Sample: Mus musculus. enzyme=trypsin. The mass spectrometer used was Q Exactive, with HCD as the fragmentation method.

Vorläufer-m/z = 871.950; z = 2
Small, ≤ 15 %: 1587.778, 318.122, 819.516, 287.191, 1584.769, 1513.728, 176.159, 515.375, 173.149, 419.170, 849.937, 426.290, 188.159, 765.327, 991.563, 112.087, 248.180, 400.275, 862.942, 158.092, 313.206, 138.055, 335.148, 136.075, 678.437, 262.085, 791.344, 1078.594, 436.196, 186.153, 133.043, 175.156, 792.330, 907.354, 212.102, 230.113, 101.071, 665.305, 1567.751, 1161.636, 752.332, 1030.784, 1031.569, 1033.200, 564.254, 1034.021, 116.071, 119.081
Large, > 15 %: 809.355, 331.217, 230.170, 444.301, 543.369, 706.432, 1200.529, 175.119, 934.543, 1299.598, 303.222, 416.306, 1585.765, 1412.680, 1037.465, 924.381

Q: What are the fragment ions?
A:
ion	m/z
imm Q	101.071
imm R-17	112.087
imm C(cam)	133.043
imm Y	136.075
y_1-17	158.092
y_1	175.119
internal-TQ-18	212.102
internal-TQ	230.113
intact tag	230.170
internal-TC[+57.0215]	262.085
a_1	303.222
y_2-17	318.122
b_1	331.217
y_2	335.148
a_2	416.306
y_3-17	419.170
b_2-18	426.290
y_3	436.196
b_2	444.301
a_3	515.375
b_3	543.369
y_4	564.254
y_5	665.305
a_4	678.437
b_4	706.432
y_6	752.332
y_7-18	791.344
y_7-17	792.330
y_7	809.355
b_5	819.516
p-18^2+	862.942
y_8-17	907.354
y_8	924.381
b_6	934.543
b_7	991.563
y_9	1037.465
b_8	1078.594
b_9-18	1161.636
y_10	1200.529
y_11	1299.598
y_12	1412.680

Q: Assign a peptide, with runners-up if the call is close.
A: [+229.1629]-TIVYLDGSTQTC[+57.0215]R, 0.99

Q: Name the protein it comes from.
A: 5'-nucleotidase (Nt5e, Q61503), residues 344 to 356 (other genes whose proteins hold it: 1).